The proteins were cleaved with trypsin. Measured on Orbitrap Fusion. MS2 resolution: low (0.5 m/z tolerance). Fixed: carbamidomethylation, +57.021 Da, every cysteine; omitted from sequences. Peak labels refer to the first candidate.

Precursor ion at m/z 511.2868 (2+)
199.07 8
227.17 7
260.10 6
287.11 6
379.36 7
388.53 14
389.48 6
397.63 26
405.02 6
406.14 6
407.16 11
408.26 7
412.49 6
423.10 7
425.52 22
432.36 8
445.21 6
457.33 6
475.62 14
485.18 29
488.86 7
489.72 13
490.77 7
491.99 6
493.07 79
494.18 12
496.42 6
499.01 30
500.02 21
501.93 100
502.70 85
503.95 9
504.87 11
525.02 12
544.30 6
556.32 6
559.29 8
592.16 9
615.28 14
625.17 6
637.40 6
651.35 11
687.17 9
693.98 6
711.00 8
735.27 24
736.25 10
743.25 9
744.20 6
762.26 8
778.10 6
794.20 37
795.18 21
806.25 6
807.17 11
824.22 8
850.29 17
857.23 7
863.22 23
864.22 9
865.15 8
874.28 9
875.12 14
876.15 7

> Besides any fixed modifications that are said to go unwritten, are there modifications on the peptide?
No, none.

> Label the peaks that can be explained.
485.18: b6-NH3, 735.27: y6, 863.22: y8, 475.62: y9²⁺, 615.28: b7, 875.12: b9, 407.16: y3, 736.25: y6+i, 864.22: y8+i, 762.26: b8, 876.15: b9+i, 857.23: b9-H2O, 806.25: y7, 260.10: y2, 287.11: b4

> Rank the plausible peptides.
ASGASQLFIK 99%

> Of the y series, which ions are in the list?
y2, y3, y6, y7, y8 and y9.

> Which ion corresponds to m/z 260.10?
The ion y2 gives the peak at m/z 260.10; it corresponds to the last 2 residues (IK), charge 1+.

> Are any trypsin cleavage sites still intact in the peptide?
Zero.